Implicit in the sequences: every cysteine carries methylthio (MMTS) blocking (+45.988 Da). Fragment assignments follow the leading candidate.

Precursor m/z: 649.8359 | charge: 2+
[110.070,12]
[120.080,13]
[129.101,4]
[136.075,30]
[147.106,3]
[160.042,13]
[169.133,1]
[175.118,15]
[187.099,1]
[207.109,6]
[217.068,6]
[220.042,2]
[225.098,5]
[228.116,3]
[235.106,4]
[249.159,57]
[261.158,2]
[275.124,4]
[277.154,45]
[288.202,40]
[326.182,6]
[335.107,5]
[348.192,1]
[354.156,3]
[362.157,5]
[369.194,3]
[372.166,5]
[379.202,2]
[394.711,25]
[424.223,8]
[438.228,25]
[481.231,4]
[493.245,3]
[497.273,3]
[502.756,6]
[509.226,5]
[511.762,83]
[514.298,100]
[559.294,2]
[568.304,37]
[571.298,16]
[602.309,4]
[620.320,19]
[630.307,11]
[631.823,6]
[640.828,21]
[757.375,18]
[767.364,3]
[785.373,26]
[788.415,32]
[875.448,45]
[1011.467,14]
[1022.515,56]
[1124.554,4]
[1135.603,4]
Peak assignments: 175.118 (y1), 288.202 (y2), 514.298 (y4), 326.182 (y5^2), 788.415 (y6), 394.711 (y6^2), 875.448 (y7), 438.228 (y7^2), 1022.515 (y8), 511.762 (y8^2), 1135.603 (y9), 568.304 (y9^2), 277.154 (b2), 424.223 (b3), 785.373 (b6), 1011.467 (b8), 1124.554 (b9), 497.273 (y4-17), 502.756 (y8-18^2), 559.294 (y9-18^2), 493.245 (b4-18), 630.307 (b5-18), 767.364 (b6-18), 249.159 (a2), 757.375 (a6), 640.828 (parent-18^2), 225.098 (int(SH)), 235.106 (int(FS)), 261.158 (int(LF)), 275.124 (int(HH)), 348.192 (int(LFS)), 354.156 (int(FSH-18)), 362.157 (int(SHH)), 372.166 (int(FSH)), 509.226 (int(FSHH)), 110.070 (imm(H)), 120.080 (imm(F)), 136.075 (imm(Y))
Suggested sequence: YLFSHHPELR, probability 99%
Modified residues: none | Molecular formula: C61H87N17O15 | Theoretical neutral mass: 1297.6568 Da | Mass error: +0.4 ppm | Share of listed intensity explained: 89% | Cleavages seen: 8 of 9 | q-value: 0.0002 | Residues the ladder does not order: P7-E8

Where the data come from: Material from Heligmosomoides polygyrus bakeri was analysed. Experimental condition: material: excretory-secretory products; time: L4 stage (6 days post infection). Enzyme used for proteolysis: trypsin. The mass spectrometer was LTQ Orbitrap Elite.